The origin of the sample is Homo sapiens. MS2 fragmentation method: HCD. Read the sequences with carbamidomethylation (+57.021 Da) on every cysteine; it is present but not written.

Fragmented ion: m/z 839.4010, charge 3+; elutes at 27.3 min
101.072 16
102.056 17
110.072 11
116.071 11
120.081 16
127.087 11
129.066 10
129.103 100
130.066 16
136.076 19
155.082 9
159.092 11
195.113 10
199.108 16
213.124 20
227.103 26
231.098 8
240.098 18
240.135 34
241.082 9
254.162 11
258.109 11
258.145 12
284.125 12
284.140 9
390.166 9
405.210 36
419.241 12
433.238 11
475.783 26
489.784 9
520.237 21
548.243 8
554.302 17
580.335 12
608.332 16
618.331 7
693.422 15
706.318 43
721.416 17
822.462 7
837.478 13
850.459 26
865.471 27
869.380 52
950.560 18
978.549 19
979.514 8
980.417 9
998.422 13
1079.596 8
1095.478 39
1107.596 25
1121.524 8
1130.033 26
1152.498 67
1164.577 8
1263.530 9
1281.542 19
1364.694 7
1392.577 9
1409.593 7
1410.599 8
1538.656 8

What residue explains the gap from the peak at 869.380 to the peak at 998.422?
The separation is 129.042, consistent with glutamate (E) at residue mass 129.043.

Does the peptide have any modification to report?
The answer is no.

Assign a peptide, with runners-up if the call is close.
KEPRAPWIEQEGPEYWDRET
ID confidence: very strong

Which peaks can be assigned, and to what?
y(9) (1152.50) | y(6) (869.38) | y(5) (706.32) | y(8) (1095.48) | y(3) (405.21) | b(2)-H2O (240.14) | b(7) (865.47) | int. EP (227.10) | y(18)²⁺ (1130.03) | b(9) (1107.60) | y(4) (520.24) | y(10) (1281.54) | b(8) (978.55) | imm. Y (136.08) | int. EQ-H2O (240.10) | a(8) (950.56) | y(1)-H2O (102.06) | b(9)²⁺ (554.30) | int. PRAPWI (721.42) | int. PRAPW (608.33) | int. EP-CO (199.11) | imm. Q (101.07) | a(7) (837.48) | y(7) (998.42) | b(2) (258.15) | int. EGP (284.13) | b(7)²⁺ (433.24) | int. PR (254.16) | int. EQ (258.11) | imm. W (159.09) | int. GP-CO (127.09) | int. PW (284.14) | y(10)-H2O (1263.53) | int. GP (155.08) | int. PEY (390.17) | b(8)²⁺ (489.78) | y(7)-H2O (980.42) | y(11)-NH3 (1392.58) | y(12) (1538.66) | a(9) (1079.60) | y(8)²⁺ (548.24) | y(18)-NH3²⁺ (1121.52) | y(2)-H2O (231.10) | y(11) 13C (1410.60) | b(11) (1364.69) | y(11) (1409.59) | b(10)²⁺ (618.33)